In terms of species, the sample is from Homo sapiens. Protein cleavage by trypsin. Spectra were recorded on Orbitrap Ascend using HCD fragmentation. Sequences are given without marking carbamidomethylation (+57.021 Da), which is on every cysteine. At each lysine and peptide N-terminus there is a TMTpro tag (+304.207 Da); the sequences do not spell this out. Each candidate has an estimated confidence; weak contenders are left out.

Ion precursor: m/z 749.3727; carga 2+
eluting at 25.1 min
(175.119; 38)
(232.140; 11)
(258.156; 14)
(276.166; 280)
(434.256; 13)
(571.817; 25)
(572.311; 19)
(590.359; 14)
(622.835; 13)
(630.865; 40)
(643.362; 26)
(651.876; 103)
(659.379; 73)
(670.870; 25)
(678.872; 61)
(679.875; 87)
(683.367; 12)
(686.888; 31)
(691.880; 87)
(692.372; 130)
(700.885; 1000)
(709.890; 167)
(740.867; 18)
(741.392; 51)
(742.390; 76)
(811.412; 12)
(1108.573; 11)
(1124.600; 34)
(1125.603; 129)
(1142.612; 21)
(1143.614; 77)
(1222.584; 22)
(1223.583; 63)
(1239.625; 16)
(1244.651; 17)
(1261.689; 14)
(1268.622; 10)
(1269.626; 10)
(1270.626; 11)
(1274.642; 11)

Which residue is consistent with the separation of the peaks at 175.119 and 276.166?
The gap is 101.047, which matches threonine (T), residue mass 101.048.

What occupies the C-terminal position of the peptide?
R (arginine).

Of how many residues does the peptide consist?
It contains 10 residues.

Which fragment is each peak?
m/z 175.119: y1
m/z 276.166: y2
m/z 741.392: y7
m/z 434.256: b1
m/z 590.359: b2
m/z 1222.584: b8
m/z 258.156: y2-H2O
m/z 659.379: b3-H3PO4
m/z 1124.600: b8-H3PO4
m/z 740.867: precursor-NH3^2

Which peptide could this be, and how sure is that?
ERS(ph)PGPVDTR (0.99)

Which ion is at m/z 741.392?
For m/z 741.392, the assignment is y7: the last 7 residues (PGPVDTR), charge 1+.

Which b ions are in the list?
b1, b2 and b8.

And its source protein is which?
Isoform 2 of Voltage-dependent calcium channel beta subunit-associated regulatory protein (CBARP, Q8N350-4), residues 412 to 421.